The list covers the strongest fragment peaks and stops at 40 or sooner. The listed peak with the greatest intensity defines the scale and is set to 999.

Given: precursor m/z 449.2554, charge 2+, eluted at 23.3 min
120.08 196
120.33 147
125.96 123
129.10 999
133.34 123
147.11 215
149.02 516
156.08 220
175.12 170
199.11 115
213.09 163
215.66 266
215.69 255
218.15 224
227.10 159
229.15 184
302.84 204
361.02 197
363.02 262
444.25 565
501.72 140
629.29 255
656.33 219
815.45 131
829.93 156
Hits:
#1 KIPDPEAK | 99%
Explained intensity: 36%
Bonds covered: 4 of 7
Measured neutral mass: 896.496 Da
Annotation: y1-H2O at 129.10, y1 at 147.11, y2 at 218.15, y4 at 444.25, y6 at 656.33

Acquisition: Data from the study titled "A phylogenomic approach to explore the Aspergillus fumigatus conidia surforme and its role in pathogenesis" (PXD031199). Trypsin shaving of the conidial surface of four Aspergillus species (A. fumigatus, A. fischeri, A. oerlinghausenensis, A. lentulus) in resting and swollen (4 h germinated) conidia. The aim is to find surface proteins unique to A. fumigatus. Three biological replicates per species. Trypsin shaving of 1e9 conidia for 5 min at 37 C, filtered, acidified, dried; nanoLC (C18, 90 min gradient) on Q Exactive HF, Top15 DDA, positive mode. Sample details: material: conidial surface peptides (trypsin shaving); medium: potato dextrose agar. The protease here was trypsin. Instrument: Q Exactive HF.